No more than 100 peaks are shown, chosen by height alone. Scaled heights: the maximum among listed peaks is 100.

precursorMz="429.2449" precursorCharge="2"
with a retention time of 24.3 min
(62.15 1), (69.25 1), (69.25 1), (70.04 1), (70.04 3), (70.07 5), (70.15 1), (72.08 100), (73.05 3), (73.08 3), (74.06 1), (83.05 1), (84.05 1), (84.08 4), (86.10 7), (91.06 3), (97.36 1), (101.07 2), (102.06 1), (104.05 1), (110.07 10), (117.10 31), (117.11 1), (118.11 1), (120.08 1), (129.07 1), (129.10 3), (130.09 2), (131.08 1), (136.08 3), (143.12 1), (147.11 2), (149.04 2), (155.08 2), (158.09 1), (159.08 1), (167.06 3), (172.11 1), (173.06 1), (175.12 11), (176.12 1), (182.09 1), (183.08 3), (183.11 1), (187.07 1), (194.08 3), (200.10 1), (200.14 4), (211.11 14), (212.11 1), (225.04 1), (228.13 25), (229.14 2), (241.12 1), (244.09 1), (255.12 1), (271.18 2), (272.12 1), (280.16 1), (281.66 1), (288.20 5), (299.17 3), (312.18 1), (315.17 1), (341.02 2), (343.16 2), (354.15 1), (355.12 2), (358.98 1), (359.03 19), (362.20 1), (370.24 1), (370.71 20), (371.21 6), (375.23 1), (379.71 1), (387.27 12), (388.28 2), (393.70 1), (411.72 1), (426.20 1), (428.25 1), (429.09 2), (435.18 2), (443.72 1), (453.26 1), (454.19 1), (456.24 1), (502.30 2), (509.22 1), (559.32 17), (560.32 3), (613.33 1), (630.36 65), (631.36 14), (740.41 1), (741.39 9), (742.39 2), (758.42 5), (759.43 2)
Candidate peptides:
1) VQAGDVLR	confident
PTMs: none
Theoretical neutral mass: 856.4767 Da
Precursor error: -1.7 ppm
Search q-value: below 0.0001
Source protein: Large ribosomal subunit protein bL21 (rplU, A1B9H5)
Protein's organism: Paracoccus denitrificans
Neutral mass: 856.475 Da
Order not shown by the fragments: none
Assignments: 72.08 (imm(V)) | 73.08 (imm(V)+i) | 84.05 (imm(Q-NH3)) | 86.10 (imm(L/I)) | 101.07 (imm(Q)) | 129.07 (int. AG) | 158.09 (y1-NH3) | 172.11 (int. QA-CO) | 173.06 (int. GD) | 175.12 (y1) | 176.12 (y1+i) | 200.10 (int. QA) | 200.14 (a2) | 211.11 (b2-NH3) | 212.11 (b2-NH3+i) | 228.13 (b2) | 229.14 (b2+i) | 244.09 (int. AGD) | 271.18 (a3) | 272.12 (int. GDV) | 280.16 (y5(2+)) | 288.20 (y2) | 299.17 (b3) | 343.16 (int. AGDV) | 370.24 (y3-NH3) | 370.71 (y7-H2O(2+)) | 371.21 (y7-H2O(2+)+i) | 379.71 (y7(2+)) | 387.27 (y3) | 388.28 (y3+i) | 454.19 (b5-NH3) | 502.30 (y4) | 559.32 (y5) | 560.32 (y5+i) | 613.33 (y6-NH3) | 630.36 (y6) | 631.36 (y6+i) | 740.41 (y7-H2O) | 741.39 (y7-NH3) | 742.39 (y7-NH3+i) | 758.42 (y7)

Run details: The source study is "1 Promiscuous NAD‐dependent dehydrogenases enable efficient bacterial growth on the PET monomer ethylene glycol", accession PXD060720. The sample material stems from Paracoccus denitrificans SD1. Sample conditions: material: cells. Proteolysis: trypsin. Run on Orbitrap Exploris 480, fragmented with HCD.